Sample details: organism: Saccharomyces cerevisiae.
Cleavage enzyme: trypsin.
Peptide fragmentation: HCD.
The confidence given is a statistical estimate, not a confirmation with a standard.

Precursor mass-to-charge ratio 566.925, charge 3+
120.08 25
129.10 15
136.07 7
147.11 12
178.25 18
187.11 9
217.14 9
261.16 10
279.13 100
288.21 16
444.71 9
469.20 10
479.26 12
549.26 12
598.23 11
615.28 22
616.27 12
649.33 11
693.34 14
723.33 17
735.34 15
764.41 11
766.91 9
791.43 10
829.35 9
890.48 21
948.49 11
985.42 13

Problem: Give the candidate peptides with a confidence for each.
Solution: DNKEQVDFDEFANK
How sure: confident, 99%

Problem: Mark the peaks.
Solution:
F immonium: 120.08
y1-18: 129.10
y1: 147.11
y2: 261.16
b4-18: 469.20
y4: 479.26
b5-17: 598.23
b5: 615.28
y6: 723.33
y12^2: 735.34
b7: 829.35
y8: 985.42

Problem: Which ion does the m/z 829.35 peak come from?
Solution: The peak at m/z 829.35 is assigned to b7, which represents the first 7 residues (DNKEQVD), charge 1+.

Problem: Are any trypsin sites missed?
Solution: 1 altogether: after K3.

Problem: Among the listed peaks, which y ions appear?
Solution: y1, y2, y4, y6, y8 and y12.